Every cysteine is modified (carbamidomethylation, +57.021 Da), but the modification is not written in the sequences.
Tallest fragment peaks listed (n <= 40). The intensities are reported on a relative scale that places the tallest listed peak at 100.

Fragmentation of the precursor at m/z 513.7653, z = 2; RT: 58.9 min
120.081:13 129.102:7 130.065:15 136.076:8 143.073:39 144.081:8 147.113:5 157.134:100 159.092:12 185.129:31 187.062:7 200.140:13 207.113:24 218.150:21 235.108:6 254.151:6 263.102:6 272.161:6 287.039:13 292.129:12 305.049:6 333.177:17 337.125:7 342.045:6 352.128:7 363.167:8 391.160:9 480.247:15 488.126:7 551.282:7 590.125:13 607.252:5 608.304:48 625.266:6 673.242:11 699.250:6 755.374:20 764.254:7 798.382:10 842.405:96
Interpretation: AISFGAFDAK
Posterior probability: 99%
Other possibilities: none in contention
Chemical formula: C48H71N11O14; Matched intensity: 71%; Bonds covered: 8 of 9; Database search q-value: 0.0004; Order taken from the database: A1-I2
Annotated peaks: F immonium (120.081); y1-H2O (129.102); y1 (147.113); a2 (157.134); b2 (185.129); y2-H2O (200.140); internal SF-CO (207.113); y2 (218.150); internal SF (235.108); b3-H2O (254.151); internal FD (263.102); b3 (272.161); internal SFG (292.129); y3 (333.177); internal SFGA (363.167); internal GAFD (391.160); y4 (480.247); y5 (551.282); y6 (608.304); y7 (755.374); y8 (842.405)

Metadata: Cleaved with trypsin. Fragment spectra were generated by HCD and measured on Q Exactive.